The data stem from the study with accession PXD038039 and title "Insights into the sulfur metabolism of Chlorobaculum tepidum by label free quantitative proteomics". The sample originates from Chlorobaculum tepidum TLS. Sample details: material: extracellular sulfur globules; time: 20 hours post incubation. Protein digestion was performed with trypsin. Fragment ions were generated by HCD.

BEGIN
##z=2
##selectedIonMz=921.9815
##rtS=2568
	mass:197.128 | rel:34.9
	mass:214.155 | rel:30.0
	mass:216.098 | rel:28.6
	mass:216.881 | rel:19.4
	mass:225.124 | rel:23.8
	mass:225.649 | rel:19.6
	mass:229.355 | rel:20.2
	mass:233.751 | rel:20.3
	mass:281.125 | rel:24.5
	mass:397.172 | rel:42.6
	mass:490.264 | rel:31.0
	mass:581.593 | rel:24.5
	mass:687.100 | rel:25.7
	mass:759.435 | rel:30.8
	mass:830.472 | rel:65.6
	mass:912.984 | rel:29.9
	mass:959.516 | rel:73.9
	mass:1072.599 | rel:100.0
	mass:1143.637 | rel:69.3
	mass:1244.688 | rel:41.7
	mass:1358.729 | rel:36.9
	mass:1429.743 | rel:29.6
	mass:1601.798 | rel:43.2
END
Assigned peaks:
y4 490.26
y7 +GLV 759.44
y8 +A 830.47
y9 +E 959.52
y10 +I 1072.60
y11 +A 1143.64
y12 +T 1244.69
y13 +N 1358.73
b2-NH3 225.12
b4-NH3 397.17
a2 214.16
p-H2O^2 912.98
int(NT) 216.10
Best candidate: QLGDANTAIEAGLVSVER
Confidence: 0.99
Runners-up: none close
Modifications: none | Molecular formula: C77H131N23O29 | Calculated mass: 1841.9483 Da | Mass error: +0.1 ppm | Bond coverage: 8 of 17 | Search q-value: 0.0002 | From protein: ABC transporter, ATP-binding protein (CT0215, Q8KFV5) | Stretches of unproven order: Q1-A5, G12-V14, S15-R18